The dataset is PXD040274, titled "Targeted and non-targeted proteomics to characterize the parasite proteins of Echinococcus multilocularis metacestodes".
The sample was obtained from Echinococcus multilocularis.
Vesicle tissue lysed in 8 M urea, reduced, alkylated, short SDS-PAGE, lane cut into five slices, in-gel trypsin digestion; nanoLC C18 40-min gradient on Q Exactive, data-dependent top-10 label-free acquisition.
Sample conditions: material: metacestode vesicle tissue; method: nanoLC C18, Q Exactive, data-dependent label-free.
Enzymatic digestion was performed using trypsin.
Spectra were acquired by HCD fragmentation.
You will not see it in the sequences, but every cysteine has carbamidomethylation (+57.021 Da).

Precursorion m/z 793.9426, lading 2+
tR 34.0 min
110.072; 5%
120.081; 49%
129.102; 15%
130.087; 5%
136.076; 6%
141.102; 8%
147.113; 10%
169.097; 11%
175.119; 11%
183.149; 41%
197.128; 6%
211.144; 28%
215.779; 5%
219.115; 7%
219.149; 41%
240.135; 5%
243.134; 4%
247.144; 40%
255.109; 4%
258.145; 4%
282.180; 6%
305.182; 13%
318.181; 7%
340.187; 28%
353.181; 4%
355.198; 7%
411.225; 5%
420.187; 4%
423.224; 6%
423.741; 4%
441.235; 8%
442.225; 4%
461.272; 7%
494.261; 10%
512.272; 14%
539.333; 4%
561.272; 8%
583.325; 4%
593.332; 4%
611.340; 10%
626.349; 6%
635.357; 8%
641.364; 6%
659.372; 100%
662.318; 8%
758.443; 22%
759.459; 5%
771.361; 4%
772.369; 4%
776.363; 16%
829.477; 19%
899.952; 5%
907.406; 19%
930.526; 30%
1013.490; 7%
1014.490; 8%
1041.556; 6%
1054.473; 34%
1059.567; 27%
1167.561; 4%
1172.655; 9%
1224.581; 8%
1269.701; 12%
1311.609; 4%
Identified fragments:
  659.37 y7
  120.08 F immonium
  219.15 a2
  183.15 internal PL-CO
  247.14 b2
  930.53 y10
  211.14 internal PL
  340.19 internal PLE
  1059.57 y11
  758.44 y8
  829.48 y9
  129.10 y1-H2O
  512.27 internal PLETA
  305.18 y3
  1269.70 y13
  169.10 internal AP
  611.34 internal PLETAV
  147.11 y1
  1172.66 y12
  141.10 internal AP-CO
  441.24 internal PLET
  635.36 y13++
  355.20 internal VPTG
  318.18 b3
  461.27 y5
  1041.56 y11-H2O
  626.35 y13-H2O++
  282.18 internal APL
  641.36 y7-H2O
  197.13 internal VP
  240.14 internal TGV-H2O
  411.23 internal APLE
  130.09 y1-NH3
  243.13 internal LE
  258.15 internal TGV
Leading candidate: FVAPLETAVPTGVSAK
Conf.: confident
Chemical formula: C73H119N17O22
Calculated mass: 1585.8716 Da
Precursor error: -0.6 ppm
Intensity explained: 74%
Species: Echinococcus multilocularis
Order taken from the database: F1-V2, P10-T11, G12-V13, S14-A15